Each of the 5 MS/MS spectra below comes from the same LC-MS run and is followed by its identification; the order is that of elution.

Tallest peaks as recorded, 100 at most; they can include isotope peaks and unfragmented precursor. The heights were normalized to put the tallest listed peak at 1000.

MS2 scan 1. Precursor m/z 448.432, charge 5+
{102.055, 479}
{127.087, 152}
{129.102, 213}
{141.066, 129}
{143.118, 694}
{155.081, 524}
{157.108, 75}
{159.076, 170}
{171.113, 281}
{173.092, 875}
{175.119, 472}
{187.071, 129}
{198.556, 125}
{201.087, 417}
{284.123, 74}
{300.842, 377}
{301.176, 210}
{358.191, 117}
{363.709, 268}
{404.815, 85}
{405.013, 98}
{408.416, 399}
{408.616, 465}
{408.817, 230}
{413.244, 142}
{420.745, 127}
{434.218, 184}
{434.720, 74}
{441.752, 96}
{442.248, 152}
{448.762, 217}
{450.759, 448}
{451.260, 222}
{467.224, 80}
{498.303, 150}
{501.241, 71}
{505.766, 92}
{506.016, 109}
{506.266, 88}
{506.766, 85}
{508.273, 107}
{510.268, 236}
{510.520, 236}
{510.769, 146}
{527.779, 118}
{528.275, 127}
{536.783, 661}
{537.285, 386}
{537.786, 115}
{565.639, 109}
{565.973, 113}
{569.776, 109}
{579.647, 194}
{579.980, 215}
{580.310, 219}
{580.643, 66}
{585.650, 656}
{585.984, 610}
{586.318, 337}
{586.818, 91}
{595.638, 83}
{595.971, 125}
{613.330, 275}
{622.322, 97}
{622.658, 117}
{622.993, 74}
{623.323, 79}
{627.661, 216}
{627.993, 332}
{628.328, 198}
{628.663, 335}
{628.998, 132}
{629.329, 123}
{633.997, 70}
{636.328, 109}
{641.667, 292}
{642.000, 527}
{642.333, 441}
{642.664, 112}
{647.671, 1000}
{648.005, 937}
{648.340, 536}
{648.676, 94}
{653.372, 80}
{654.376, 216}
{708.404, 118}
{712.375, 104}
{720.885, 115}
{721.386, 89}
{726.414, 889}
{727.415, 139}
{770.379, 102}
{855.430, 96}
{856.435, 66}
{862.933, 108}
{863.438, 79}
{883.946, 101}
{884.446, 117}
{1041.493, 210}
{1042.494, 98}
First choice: AEPGEGTRPATVGDSSARPARR - firm, 99%
Interpreted peaks: y19+++ at 647.671 | y19+++ isotope at 648.005 | a2 at 173.092 | y10++ at 536.783 | y17+++ at 585.650 | y17+++ isotope at 585.984 | y19+++ 2nd isotope at 648.340 | imm(E) at 102.055 | y1 at 175.119 | y20^5 isotope at 408.616 | y8++ at 450.759 | b2 at 201.087 | y20^5 at 408.416 | y10++ isotope at 537.285 | y8+++ at 300.842 | y17+++ 2nd isotope at 586.318 | y18+++ at 628.663 | y20^5 2nd isotope at 408.817 | y8++ isotope at 451.260 | y8+++ isotope at 301.176 | y8-NH3++ at 442.248 | y18+++ isotope at 628.998 | y10-NH3++ at 528.275 | y18+++ 2nd isotope at 629.329 | y10-H2O++ at 527.779 | y10+++ at 358.191 | y14++ at 720.885 | y10++ 2nd isotope at 537.786 | y9++ at 508.273 | y14-NH3++ at 712.375 | y8-H2O++ at 441.752 | y19+++ 3rd isotope at 648.676 | y14++ isotope at 721.386 | y1-H2O at 157.108 | internal-EPG at 284.123

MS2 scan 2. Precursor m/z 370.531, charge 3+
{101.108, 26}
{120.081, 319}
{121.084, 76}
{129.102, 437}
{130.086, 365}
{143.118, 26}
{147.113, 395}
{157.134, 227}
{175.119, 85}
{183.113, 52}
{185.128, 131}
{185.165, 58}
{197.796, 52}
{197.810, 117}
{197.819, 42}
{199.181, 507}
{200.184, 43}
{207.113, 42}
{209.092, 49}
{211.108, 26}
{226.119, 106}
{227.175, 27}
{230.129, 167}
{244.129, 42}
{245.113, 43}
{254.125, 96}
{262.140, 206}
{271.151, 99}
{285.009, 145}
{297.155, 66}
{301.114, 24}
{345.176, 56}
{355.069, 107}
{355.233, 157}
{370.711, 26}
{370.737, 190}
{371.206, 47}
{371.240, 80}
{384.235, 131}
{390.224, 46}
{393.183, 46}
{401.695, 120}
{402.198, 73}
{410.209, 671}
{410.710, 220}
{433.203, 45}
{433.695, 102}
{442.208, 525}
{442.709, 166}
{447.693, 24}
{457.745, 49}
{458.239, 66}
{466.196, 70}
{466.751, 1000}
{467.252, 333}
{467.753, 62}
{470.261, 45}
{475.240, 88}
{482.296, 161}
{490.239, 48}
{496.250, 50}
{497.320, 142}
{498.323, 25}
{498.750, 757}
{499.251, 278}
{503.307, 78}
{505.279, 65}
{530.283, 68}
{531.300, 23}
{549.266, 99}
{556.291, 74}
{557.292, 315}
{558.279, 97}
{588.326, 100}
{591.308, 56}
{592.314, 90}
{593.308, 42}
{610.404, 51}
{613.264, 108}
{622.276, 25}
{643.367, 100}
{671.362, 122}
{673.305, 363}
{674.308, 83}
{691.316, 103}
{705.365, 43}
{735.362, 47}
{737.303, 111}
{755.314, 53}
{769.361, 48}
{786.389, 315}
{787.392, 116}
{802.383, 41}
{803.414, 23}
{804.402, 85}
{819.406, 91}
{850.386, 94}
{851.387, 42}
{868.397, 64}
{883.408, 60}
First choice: LLNRFGM(ox)DK - firm, 99%
Interpreted peaks: y8-CH4SO++ at 466.751 | y8++ at 498.750 | y7-CH4SO++ at 410.209 | y7++ at 442.208 | a2 at 199.181 | y1-H2O at 129.102 | y1 at 147.113 | y1-NH3 at 130.086 | y8-CH4SO++ isotope at 467.252 | imm(F) at 120.081 | y8++ isotope at 499.251 | y7-CH4SO++ isotope at 410.710 | y2 at 262.140 | y7++ isotope at 442.709 | b4 at 497.320 | internal-LNR at 384.235 | y5 at 613.264 | y7-NH3++ at 433.695 | y5-CH4SO at 549.266 | y7-CH4SO at 819.406 | internal-NRFG at 475.240 | imm(F) isotope at 121.084 | y4-CH4SO at 402.198 | y4 at 466.196 | y8-CH4SO++ 2nd isotope at 467.753 | y7 at 883.408 | y3-CH4SO at 345.176 | y6 at 769.361 | y8-NH3++ at 490.239 | y7-H2O++ at 433.203 | y2-NH3 at 245.113 | a2 isotope at 200.184 | y6-CH4SO at 705.365 | y2-H2O at 244.129 | b2 at 227.175 | imm(K) at 101.108 | b4 isotope at 498.323 | internal-LNRF at 531.300

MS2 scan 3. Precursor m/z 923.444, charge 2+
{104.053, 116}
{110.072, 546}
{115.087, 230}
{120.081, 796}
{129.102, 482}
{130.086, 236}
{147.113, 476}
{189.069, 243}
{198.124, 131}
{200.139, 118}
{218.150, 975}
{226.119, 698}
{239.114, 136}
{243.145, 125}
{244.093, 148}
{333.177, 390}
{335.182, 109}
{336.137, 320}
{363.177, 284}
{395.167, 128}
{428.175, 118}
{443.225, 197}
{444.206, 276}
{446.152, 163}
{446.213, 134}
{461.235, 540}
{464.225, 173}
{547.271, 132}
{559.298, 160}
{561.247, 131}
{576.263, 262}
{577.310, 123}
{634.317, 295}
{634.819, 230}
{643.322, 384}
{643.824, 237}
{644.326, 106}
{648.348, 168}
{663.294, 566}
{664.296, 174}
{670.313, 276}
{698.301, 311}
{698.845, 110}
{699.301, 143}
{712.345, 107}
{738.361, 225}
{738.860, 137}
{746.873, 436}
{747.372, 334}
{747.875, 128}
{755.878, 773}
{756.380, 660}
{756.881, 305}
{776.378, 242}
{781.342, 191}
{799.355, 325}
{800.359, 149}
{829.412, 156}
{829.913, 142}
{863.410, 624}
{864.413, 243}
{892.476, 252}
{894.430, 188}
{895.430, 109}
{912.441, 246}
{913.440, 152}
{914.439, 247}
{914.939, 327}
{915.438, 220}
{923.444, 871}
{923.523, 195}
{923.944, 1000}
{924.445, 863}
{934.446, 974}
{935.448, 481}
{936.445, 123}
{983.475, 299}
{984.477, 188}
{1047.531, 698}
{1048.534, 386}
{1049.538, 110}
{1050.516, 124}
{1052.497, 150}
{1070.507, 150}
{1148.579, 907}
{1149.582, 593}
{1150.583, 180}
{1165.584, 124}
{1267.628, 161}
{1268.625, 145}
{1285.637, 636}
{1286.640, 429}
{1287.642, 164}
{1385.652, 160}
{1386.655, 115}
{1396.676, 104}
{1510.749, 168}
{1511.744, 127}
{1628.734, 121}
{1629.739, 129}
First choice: MGFPQHTIASLSDQDAK - firm, 98%
Interpreted peaks: precursor++ isotope at 923.944 | y2 at 218.150 | y9 at 934.446 | y11 at 1148.579 | precursor++ at 923.444 | precursor++ 2nd isotope at 924.445 | imm(F) at 120.081 | y14++ at 755.878 | internal-PQ at 226.119 | y10 at 1047.531 | y14++ isotope at 756.380 | y12 at 1285.637 | y8 at 863.410 | y11 isotope at 1149.582 | y6 at 663.294 | imm(H) at 110.072 | y4 at 461.235 | y1-H2O at 129.102 | y9 isotope at 935.448 | y1 at 147.113 | y14-H2O++ at 746.873 | y12 isotope at 1286.640 | y3 at 333.177 | y10 isotope at 1048.534 | y12++ at 643.322 | y14-H2O++ isotope at 747.372 | precursor-H2O++ isotope at 914.939 | b7 at 799.355 | b3 at 336.137 | b6 at 698.301 | y14++ 2nd isotope at 756.881 | b9 at 983.475 | y12-H2O++ at 634.317 | internal-PQH at 363.177 | a6 at 670.313 | y4-NH3 at 444.206 | y5 at 576.263 | precursor-H2O++ at 914.439 | b8 at 912.441 | y8 isotope at 864.413 | b2 at 189.069 | y7 at 776.378 | y12++ isotope at 643.824 | y1-NH3 at 130.086 | y12-H2O++ isotope at 634.819 | precursor-H2O++ 2nd isotope at 915.438 | y4-H2O at 443.225 | b7-H2O at 781.342 | b9 isotope at 984.477 | b8-H2O at 894.430 | y11 2nd isotope at 1150.583 | y6 isotope at 664.296 | internal-PQHT at 464.225 | internal-PQHTIA at 648.348 | y14 at 1510.749 | y12 2nd isotope at 1287.642 | internal-SDQD at 446.152 | y12-H2O at 1267.628 | b13 at 1385.652 | y15++ at 829.412 | b8 isotope at 913.440 | b10-H2O at 1052.497 | b10 at 1070.507 | b7 isotope at 800.359 | internal-DQ at 244.093 | y12-H2O isotope at 1268.625 | b6 isotope at 699.301 | y15++ isotope at 829.913 | internal-HT at 239.114 | internal-PQ-CO at 198.124 | b5 at 561.247 | b15 isotope at 1629.739 | y14-H2O++ 2nd isotope at 747.875 | y14 isotope at 1511.744 | b11-H2O at 1165.584 | y9 2nd isotope at 936.445 | internal-PQHTI at 577.310 | b15 at 1628.734 | y2-H2O at 200.139 | imm(M) at 104.053 | b13 isotope at 1386.655 | y13-NH3++ at 698.845 | y10 2nd isotope at 1049.538 | b8-H2O isotope at 895.430 | y12++ 2nd isotope at 644.326 | y13-NH3 at 1396.676

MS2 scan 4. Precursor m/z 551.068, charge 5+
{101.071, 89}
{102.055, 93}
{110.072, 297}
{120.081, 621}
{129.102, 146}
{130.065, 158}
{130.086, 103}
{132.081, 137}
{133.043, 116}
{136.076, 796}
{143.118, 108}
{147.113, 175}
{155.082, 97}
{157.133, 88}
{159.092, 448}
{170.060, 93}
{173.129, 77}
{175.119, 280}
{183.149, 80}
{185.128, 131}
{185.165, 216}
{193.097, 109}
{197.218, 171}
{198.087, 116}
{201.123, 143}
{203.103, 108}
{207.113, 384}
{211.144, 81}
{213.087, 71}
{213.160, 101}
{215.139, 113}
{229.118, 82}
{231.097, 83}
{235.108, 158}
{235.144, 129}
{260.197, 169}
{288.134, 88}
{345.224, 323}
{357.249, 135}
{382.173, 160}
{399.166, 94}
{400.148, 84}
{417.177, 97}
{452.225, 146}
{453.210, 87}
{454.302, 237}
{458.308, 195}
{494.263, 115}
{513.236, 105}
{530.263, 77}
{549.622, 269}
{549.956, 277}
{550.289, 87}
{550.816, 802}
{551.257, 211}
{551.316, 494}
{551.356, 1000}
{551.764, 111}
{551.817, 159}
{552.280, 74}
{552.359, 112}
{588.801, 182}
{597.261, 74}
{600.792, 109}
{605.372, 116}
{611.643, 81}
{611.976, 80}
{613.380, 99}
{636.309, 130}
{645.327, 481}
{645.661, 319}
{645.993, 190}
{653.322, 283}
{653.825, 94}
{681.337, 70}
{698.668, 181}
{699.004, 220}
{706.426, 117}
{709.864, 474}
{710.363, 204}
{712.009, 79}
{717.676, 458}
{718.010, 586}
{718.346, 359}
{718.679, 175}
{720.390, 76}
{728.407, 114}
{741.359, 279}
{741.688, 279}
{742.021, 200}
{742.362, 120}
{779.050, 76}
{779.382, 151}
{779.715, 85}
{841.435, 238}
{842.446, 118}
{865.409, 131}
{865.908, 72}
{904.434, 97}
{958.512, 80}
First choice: WTELAGC(cam)TADFRNRDHDTFLAVR - firm, 99%
Interpreted peaks: imm(F) at 120.081 | y18+++ isotope at 718.010 | y16+++ at 645.327 | y18+++ at 717.676 | imm(W) at 159.092 | y18+++ 2nd isotope at 718.346 | y3 at 345.224 | y16+++ isotope at 645.661 | imm(H) at 110.072 | y1 at 175.119 | y19+++ at 741.359 | y19+++ isotope at 741.688 | y17+++ isotope at 699.004 | y19+++ 2nd isotope at 742.021 | y4 at 458.308 | y16+++ 2nd isotope at 645.993 | y17+++ at 698.668 | y18+++ 3rd isotope at 718.679 | y20+++ isotope at 779.382 | y19+++ 3rd isotope at 742.362 | y6 at 706.426 | y5 at 605.372 | imm(C(cam)) at 133.043 | b3 at 417.177 | b3-H2O at 399.166 | imm(E) at 102.055 | b2 at 288.134 | y20+++ 2nd isotope at 779.715 | y15+++ at 611.643 | y15+++ isotope at 611.976 | y8 at 958.512 | b4 at 530.263 | y20+++ at 779.050

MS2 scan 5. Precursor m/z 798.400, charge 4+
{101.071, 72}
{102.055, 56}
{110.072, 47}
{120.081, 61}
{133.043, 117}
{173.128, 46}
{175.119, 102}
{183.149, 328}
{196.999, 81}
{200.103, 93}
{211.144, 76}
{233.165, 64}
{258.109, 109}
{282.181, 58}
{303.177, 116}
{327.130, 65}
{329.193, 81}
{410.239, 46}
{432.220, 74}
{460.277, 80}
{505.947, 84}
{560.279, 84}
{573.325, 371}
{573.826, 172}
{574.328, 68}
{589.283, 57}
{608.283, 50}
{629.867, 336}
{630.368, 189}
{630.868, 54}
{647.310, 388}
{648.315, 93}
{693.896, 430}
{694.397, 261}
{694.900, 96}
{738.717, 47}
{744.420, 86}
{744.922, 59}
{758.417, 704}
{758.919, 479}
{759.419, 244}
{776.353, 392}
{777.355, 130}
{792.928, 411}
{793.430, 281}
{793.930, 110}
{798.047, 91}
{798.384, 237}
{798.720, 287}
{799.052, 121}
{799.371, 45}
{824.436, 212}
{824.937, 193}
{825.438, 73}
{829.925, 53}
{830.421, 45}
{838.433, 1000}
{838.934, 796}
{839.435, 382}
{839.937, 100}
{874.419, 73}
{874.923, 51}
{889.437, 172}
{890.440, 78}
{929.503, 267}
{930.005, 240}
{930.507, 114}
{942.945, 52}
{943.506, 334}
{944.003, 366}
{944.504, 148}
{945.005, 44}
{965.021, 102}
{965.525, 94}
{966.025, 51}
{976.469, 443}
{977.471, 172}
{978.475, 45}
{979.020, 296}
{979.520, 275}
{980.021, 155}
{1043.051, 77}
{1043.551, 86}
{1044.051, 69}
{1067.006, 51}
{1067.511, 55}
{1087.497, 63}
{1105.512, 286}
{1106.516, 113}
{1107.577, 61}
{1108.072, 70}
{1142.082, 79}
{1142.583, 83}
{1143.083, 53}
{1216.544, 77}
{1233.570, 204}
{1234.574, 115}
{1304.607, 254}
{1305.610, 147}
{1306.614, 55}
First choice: RAPLRPEVPEIQEC(cam)PIAQESLESQEQR as its M+1 isotope - good, 90%
Interpreted peaks: b14++ at 838.433 | b14++ isotope at 838.934 | b13++ at 758.417 | b13++ isotope at 758.919 | y8 at 976.469 | b12++ at 693.896 | y6 at 776.353 | y5 at 647.310 | b14++ 2nd isotope at 839.435 | b10++ at 573.325 | b16++ isotope at 944.003 | b11++ at 629.867 | b16++ at 943.506 | internal-PL-CO at 183.149 | b17++ at 979.020 | y9 at 1105.512 | b17++ isotope at 979.520 | b12++ isotope at 694.397 | y11 at 1304.607 | b13++ 2nd isotope at 759.419 | y10 at 1233.570 | b11++ isotope at 630.368 | y8 isotope at 977.471 | y7 at 889.437 | b10++ isotope at 573.826 | b17++ 2nd isotope at 980.021 | b16++ 2nd isotope at 944.504 | y11 isotope at 1305.610 | y6 isotope at 777.355 | imm(C(cam)) at 133.043 | y2 at 303.177 | y10 isotope at 1234.574 | y9 isotope at 1106.516 | internal-QE at 258.109 | y1 at 175.119 | b14++ 3rd isotope at 839.937 | b12++ 2nd isotope at 694.900 | y5 isotope at 648.315 | internal-AQ at 200.103 | b18++ isotope at 1043.551 | b13+++ at 505.947 | y4 at 560.279 | b20-H2O++ isotope at 1142.583 | b8++ at 460.277 | b20-H2O++ at 1142.082 | y7 isotope at 890.440 | y10-NH3 at 1216.544 | b18++ at 1043.051 | internal-PL at 211.144 | y3 at 432.220 | imm(Q) at 101.071 | b19++ isotope at 1108.072 | b18++ 2nd isotope at 1044.051 | b10++ 2nd isotope at 574.328 | y18++ at 1087.497 | b19++ at 1107.577 | internal-APL at 282.181 | imm(E) at 102.055 | y11 2nd isotope at 1306.614 | b11++ 2nd isotope at 630.868 | b14-NH3++ at 829.925 | b20-H2O++ 2nd isotope at 1143.083 | y10-H2O++ at 608.283 | b19+++ at 738.717 | internal-PIAQ at 410.239 | y8 2nd isotope at 978.475 | b14-NH3++ isotope at 830.421 | b16++ 3rd isotope at 945.005

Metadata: The sample under study is from Homo sapiens. Conditions of this sample: strain: HEK293; material: cells; extract: total proteome; method: SILAC labelling; fraction: 04. The digestion used trypsin. Note that fragmentation was by HCD.